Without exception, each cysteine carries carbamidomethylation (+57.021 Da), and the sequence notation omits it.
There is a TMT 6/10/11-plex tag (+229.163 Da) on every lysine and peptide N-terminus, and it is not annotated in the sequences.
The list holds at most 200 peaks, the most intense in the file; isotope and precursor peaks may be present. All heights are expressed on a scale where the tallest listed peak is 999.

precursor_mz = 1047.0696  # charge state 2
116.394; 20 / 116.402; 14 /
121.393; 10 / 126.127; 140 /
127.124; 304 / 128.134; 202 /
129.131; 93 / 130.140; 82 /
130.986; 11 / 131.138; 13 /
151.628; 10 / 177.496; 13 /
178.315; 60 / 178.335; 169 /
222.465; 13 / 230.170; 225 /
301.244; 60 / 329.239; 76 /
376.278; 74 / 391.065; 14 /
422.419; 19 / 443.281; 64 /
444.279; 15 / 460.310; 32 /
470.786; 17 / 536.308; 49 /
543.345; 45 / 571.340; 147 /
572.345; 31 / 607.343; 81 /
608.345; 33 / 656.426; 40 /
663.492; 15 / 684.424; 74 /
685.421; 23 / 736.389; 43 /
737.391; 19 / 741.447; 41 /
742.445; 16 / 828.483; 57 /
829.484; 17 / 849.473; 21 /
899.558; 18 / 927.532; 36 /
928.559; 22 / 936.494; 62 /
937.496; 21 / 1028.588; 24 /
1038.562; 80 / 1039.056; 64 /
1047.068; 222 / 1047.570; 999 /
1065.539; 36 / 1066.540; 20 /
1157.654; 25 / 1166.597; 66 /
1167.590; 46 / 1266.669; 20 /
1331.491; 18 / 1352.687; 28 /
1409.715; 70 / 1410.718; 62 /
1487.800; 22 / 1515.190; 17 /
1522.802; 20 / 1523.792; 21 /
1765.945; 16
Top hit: VNQIGSVTESIQ[Deamidated]ACK 50% / VNQIGSVTESLQ[Deamidated]ACK 50%
These differ only by I and L, which have the same mass.
Observed mass: 2092.125 Da
Peak annotations, taking the likeliest candidate:
tag reporter 126.127
tag reporter 127.124
tag reporter 128.134
tag reporter 129.131
tag reporter 130.140
tag reporter 131.138
whole tag 230.170
a1 301.244
b1 329.239
y1 376.278
b2 443.281
y2 536.308
a3 543.345
b3 571.340
b3 M+1 572.345
y3 607.343
y3 M+1 608.345
a4 656.426
b4 684.424
b4 M+1 685.421
y4 736.389
y4 M+1 737.391
b5 741.447
b5 M+1 742.445
b6 828.483
b6 M+1 829.484
y5 849.473
a7 899.558
b7 927.532
y6 936.494
y6 M+1 937.496
b8 1028.588
precursor-NH3++ 1038.562
precursor-NH3++ M+1 1039.056
precursor++ 1047.068
y7 1065.539
y7 M+1 1066.540
b9 1157.654
y8 1166.597
y8 M+1 1167.590
y10 1352.687
y11 1409.715
y11 M+1 1410.718
y12 1522.802

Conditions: The biological source of the sample is Homo sapiens. Experimental condition: material: cultured cells. The sample was digested using trypsin. Instrument used: Orbitrap Fusion Lumos. Fragmentation used: HCD.